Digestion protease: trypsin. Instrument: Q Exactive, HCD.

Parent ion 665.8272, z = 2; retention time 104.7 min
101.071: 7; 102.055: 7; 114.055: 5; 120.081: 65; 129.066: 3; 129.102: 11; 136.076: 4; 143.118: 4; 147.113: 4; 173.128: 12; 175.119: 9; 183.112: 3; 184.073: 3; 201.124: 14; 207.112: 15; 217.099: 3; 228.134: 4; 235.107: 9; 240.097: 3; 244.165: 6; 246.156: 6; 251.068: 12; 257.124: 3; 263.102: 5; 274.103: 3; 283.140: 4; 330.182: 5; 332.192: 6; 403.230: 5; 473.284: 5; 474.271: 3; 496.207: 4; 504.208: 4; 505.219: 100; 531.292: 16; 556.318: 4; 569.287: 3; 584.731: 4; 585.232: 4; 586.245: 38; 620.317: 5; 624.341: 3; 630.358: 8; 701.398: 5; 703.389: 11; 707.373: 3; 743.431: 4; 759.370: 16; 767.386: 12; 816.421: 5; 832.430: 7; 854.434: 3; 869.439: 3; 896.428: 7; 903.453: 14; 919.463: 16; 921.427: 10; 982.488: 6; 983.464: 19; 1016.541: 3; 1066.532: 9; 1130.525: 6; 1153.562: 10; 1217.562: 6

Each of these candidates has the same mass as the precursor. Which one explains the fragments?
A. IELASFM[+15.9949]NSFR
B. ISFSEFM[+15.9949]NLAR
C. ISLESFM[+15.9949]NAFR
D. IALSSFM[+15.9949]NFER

The answer is B, ISFSEFM[+15.9949]NLAR. b and y ions with a match: 2 for A, 10 for B, 4 for C and 2 for D.

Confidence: 0.99
Peak labels: E immonium 102.055 | F immonium 120.081 | a2 173.128 | y1 175.119 | b2-H2O 183.112 | b2 201.124 | y2 246.156 | b3-H2O 330.182 | y4 473.284 | y5-CH4SO 556.318 | y5 620.317 | y6-CH4SO 703.389 | y6 767.386 | y7-CH4SO 832.430 | y7 896.428 | y8-CH4SO 919.463 | y8 983.464 | y9-CH4SO 1066.532 | y9 1130.525 | y10-CH4SO 1153.562 | y10 1217.562